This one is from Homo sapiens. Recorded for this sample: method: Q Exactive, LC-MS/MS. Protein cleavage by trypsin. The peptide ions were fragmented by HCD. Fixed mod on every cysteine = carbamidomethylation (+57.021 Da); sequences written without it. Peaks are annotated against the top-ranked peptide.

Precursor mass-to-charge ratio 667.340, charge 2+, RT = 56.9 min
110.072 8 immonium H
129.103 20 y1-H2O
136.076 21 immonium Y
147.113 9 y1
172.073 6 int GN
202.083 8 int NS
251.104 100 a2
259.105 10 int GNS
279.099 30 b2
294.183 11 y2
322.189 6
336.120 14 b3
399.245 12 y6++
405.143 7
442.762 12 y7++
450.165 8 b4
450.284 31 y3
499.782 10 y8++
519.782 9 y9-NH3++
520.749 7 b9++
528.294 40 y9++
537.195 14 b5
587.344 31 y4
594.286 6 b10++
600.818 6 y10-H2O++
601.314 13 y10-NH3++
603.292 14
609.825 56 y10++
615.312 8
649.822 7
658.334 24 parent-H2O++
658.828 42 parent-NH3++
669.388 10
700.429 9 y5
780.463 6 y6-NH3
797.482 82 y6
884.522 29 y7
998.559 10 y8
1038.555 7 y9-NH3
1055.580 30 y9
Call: DYGNSPLHRFK
Confidence in the match: 0.99
Competing matches: none
Mods: none; Theoretical neutral mass: 1332.6575 Da; Source protein: Polypyrimidine tract-binding protein 1 (PTBP1, P26599); Residues: 455-465; Neutral mass: 1332.665 Da; Residues the ladder does not order: none